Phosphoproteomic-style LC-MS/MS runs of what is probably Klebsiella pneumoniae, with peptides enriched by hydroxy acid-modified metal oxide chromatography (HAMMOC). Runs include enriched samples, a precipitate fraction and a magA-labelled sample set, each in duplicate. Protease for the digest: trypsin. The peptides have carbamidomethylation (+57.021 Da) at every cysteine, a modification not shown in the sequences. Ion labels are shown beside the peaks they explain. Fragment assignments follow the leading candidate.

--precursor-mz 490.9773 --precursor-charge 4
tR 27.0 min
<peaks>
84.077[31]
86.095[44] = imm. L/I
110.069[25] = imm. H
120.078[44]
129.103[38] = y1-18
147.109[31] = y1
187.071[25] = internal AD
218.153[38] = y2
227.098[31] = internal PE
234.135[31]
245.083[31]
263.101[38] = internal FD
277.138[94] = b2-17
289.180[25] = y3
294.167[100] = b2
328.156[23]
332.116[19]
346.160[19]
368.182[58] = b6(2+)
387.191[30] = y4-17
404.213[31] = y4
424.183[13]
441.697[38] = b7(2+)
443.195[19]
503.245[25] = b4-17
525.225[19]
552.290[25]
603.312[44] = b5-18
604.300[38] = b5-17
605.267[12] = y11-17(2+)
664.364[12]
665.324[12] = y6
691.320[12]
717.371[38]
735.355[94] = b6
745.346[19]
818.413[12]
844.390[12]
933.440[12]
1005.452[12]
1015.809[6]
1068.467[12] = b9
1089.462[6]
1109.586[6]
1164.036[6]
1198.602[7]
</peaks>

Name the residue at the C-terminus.
Lysine, i.e. K.

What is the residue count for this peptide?
Length: 17 residues.

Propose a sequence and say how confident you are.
{"HRPETNM[Oxidation]ADLDNFDAAK": "99%"}

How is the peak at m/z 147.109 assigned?
The identity of the m/z 147.109 peak is y1: the last residue (K), charge 1+.

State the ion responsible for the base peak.
mz=294.167; ion=b2; description=the first 2 residues (HR), charge 1+